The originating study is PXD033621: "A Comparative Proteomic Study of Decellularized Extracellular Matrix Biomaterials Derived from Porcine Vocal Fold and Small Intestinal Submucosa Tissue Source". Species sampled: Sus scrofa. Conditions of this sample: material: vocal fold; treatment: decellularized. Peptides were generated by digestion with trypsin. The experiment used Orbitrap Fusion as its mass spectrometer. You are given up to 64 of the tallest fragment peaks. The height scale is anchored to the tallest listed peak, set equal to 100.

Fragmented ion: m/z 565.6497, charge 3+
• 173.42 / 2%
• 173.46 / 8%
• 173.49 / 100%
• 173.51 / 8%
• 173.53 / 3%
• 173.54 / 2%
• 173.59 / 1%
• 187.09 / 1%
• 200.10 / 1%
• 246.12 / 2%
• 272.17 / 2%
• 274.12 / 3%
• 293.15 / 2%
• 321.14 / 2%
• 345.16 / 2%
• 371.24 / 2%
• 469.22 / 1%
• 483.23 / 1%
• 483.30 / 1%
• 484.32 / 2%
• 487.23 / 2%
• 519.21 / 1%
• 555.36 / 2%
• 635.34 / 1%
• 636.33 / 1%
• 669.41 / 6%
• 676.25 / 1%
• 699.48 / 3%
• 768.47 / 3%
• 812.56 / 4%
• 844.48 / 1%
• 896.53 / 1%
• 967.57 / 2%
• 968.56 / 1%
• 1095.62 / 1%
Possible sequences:
- SWAAAIQAQVNALVPR, probability 99%
Chemical formula: C76H123N23O21 | Calculated monoisotopic mass: 1693.9264 Da | Intensity explained: 18% | Backbone bonds with an ion: 12 of 15 | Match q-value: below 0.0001 | Observed mass: 1693.927 Da | Order not fixed by the main ion series: S1-W2, P15-R16
Identified fragments:
• 173.42 / 2% ?
• 173.46 / 8% ?
• 173.49 / 100% ?
• 173.51 / 8% ?
• 173.53 / 3% ?
• 173.54 / 2% ?
• 173.59 / 1% ?
• 187.09 / 1% ?
• 200.10 / 1% ?
• 246.12 / 2% a2
• 272.17 / 2% y2
• 274.12 / 3% b2
• 293.15 / 2% ?
• 321.14 / 2% ?
• 345.16 / 2% b3
• 371.24 / 2% y3
• 469.22 / 1% b5-H2O
• 483.23 / 1% ?
• 483.30 / 1% ?
• 484.32 / 2% y4
• 487.23 / 2% b5
• 519.21 / 1% ?
• 555.36 / 2% y5
• 635.34 / 1% ?
• 636.33 / 1% ?
• 669.41 / 6% y6
• 676.25 / 1% ?
• 699.48 / 3% ?
• 768.47 / 3% y7
• 812.56 / 4% ?
• 844.48 / 1% ?
• 896.53 / 1% y8
• 967.57 / 2% y9
• 968.56 / 1% ?
• 1095.62 / 1% y10